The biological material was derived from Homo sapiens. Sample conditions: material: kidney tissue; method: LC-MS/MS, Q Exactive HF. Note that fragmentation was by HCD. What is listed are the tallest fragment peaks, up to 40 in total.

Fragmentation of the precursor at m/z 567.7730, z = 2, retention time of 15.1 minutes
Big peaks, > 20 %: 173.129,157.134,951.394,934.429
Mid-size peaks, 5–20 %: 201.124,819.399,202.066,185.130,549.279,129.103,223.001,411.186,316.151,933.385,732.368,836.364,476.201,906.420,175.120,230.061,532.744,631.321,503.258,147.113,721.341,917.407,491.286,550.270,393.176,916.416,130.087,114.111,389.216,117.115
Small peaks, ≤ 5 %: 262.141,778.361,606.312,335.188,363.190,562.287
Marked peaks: [(129.103, "y1-H2O"), (130.087, "y1-NH3"), (147.113, "y1"), (173.129, "a2"), (201.124, "b2"), (316.151, "b3"), (389.216, "y3"), (503.258, "y4"), (631.321, "y5"), (732.368, "y6"), (819.399, "y7"), (916.416, "y8-H2O"), (917.407, "y8-NH3"), (934.429, "y8")]
Proposed sequence: SLDSTQNNQK
Match confidence: near certain, 99%
Monoisotopic mass: 1133.5313 Da | Matched intensity: 47% | Bonds covered: 7 of 9 | Neutral mass: 1133.531 Da | Order taken from the database: S1-L2, N8-Q9